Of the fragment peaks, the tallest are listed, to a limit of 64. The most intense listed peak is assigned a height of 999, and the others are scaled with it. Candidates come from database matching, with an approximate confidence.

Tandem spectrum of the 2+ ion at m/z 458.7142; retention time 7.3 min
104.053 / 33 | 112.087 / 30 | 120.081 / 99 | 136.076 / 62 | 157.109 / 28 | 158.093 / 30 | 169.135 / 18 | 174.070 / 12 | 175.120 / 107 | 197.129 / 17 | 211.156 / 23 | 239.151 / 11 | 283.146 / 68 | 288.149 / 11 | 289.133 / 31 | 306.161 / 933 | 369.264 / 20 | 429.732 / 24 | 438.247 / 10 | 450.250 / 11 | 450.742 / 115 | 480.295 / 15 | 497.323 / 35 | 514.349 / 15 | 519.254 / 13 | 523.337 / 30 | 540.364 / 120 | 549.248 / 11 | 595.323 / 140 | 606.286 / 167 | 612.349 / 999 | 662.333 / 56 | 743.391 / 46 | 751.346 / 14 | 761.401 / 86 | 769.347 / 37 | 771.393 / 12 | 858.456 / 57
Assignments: 112.087 imm. R-17, 120.081 imm. F, 136.076 imm. Y, 157.109 y1-18, 158.093 y1-17, 175.120 y1, 283.146 a2, 519.254 y4, 606.286 y5, 751.346 y6-18, 769.347 y6
Best hit: FYSSQER, probability 98%
Mods: none
Monoisotopic mass: 915.4086 Da
Error: +5.7 ppm
Matched intensity: 18%
Bonds covered: 4 of 6
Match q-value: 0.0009
From protein: Uncharacterized protein (DEACI_0353, A0A8S0W4J8)
Position in protein: 224-230
Taxon: Acididesulfobacillus acetoxydans
Observed mass: 915.414 Da
Likely interfering peptide: RVIQDMR (2+), giving 306.161 y2, 369.264 b3, 497.323 b4, 549.248 y4, 612.349 b5, 662.333 y5, 743.391 b6, 761.401 y6

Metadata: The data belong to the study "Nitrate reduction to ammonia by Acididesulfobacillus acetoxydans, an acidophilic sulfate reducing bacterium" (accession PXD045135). The sample was taken from Acididesulfobacillus acetoxydans. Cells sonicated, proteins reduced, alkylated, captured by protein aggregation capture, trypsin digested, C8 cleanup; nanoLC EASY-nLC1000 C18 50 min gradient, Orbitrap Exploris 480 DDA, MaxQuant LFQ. Digest: trypsin. Instrument used: Orbitrap Exploris 480. Fragmentation used: HCD.